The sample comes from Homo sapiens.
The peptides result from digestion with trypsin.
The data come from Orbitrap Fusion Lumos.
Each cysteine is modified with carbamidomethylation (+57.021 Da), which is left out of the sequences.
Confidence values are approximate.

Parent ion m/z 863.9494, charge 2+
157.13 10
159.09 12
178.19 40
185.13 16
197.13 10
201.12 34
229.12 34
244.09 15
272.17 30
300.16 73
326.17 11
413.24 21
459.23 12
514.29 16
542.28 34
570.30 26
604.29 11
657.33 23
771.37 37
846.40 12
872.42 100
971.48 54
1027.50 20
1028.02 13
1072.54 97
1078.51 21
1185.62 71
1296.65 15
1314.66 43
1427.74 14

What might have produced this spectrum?
DIALEITVTNSPSNPR [0.99]

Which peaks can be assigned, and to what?
872.42: y8, 1072.54: y10, 300.16: b3, 1185.62: y11, 971.48: y9, 1314.66: y12, 771.37: y7, 229.12: b2, 201.12: a2, 542.28: b5, 272.17: y2, 570.30: y5, 657.33: y6, 413.24: b4, 185.13: int(IA), 514.29: a5, 1296.65: y12-H2O, 1427.74: y13, 157.13: int(IA-CO)

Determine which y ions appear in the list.
y2, y5, y6, y7, y8, y9, y10, y11, y12 and y13.

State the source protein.
Integrin alpha-6 (ITGA6, P23229), residues 710 to 725.

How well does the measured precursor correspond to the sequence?
With a calculated m/z of 863.9521, the error comes to -3.2 ppm.

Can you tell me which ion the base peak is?
m/z 872.42 represents y8, namely the last 8 residues (TNSPSNPR), charge 1+.